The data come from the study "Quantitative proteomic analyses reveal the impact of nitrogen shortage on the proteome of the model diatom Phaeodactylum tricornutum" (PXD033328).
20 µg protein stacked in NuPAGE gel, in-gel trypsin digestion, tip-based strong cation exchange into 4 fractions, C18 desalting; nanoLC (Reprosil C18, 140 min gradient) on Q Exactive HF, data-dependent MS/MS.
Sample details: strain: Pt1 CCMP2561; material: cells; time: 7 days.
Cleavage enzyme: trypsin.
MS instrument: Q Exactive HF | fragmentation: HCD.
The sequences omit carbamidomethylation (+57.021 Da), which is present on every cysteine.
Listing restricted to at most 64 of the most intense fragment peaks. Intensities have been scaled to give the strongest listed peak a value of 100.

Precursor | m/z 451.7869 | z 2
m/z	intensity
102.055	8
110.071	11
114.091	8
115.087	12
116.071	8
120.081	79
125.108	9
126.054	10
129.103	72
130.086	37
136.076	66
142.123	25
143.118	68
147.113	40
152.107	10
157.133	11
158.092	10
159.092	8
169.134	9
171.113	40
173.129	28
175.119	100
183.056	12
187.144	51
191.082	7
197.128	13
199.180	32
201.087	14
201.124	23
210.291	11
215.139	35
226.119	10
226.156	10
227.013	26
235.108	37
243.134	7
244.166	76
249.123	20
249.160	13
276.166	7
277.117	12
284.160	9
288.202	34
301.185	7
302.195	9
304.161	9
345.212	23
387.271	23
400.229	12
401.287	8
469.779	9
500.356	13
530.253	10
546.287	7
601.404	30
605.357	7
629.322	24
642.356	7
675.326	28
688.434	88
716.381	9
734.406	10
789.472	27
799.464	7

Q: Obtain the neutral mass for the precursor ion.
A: 901.559 Da, obtained as 2 × (m/z − 1.00728).

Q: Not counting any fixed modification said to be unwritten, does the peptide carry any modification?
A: No modifications to list.

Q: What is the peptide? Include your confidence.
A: LTSTIVLR, 99%

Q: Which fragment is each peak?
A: 158.092 [y1-NH3]; 175.119 [y1]; 187.144 [a2]; 197.128 [b2-H2O]; 215.139 [b2]; 284.160 [b3-H2O]; 288.202 [y2]; 387.271 [y3]; 500.356 [y4]; 601.404 [y5]; 688.434 [y6]